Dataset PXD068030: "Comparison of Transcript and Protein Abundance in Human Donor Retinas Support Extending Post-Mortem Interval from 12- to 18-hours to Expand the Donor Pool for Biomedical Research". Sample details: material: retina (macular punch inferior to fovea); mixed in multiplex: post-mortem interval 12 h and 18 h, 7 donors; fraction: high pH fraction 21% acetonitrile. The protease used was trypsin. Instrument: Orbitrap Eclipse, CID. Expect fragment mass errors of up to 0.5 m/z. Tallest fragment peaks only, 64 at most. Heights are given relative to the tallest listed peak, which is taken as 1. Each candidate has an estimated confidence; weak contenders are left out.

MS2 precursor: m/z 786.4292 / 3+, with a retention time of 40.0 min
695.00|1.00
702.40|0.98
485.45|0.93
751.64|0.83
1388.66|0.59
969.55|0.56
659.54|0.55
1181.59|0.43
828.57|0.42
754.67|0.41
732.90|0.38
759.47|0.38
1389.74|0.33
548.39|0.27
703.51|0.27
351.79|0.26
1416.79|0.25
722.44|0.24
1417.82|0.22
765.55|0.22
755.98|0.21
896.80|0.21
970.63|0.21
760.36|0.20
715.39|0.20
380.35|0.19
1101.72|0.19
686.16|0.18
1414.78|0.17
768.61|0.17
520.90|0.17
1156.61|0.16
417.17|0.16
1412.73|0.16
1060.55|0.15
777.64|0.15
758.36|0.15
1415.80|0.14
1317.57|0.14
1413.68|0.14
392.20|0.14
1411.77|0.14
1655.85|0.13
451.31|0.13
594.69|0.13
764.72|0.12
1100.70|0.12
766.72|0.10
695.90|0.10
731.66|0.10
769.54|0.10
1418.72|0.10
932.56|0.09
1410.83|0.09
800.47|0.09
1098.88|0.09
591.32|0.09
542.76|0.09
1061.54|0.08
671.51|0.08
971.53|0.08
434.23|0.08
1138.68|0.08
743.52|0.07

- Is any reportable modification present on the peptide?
  Yes. Modification entry: a TMTpro tag on the N-terminus and a TMTpro tag on K16.

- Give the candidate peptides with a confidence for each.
  (tmtpro)-DQQQQQQEAPLGPGPK(tmtpro) (99%)

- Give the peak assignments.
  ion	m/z
b9^2	695.00
y4	702.40
y7^2	485.45
b9	1388.66
y7 or y15^2	969.55
b8^2	659.54
b12^2	828.57
y5	759.47
b9 M+1	1389.74
y2	548.39
y4 M+1	703.51
y4^2	351.79
y5 M+1	760.36
y5^2	380.35
y12-18^2	768.61
y8^2	520.90
b6	1060.55
y12^2	777.64
b8	1317.57
a1	392.20
b12	1655.85
y1	451.31
b5	932.56
b6 M+1	1061.54
y1-17	434.23
b10^2	743.52

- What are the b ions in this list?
  b5, b6, b8, b9, b10 and b12.

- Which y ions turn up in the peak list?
  y1, y2, y4, y5, y7, y8 and y12.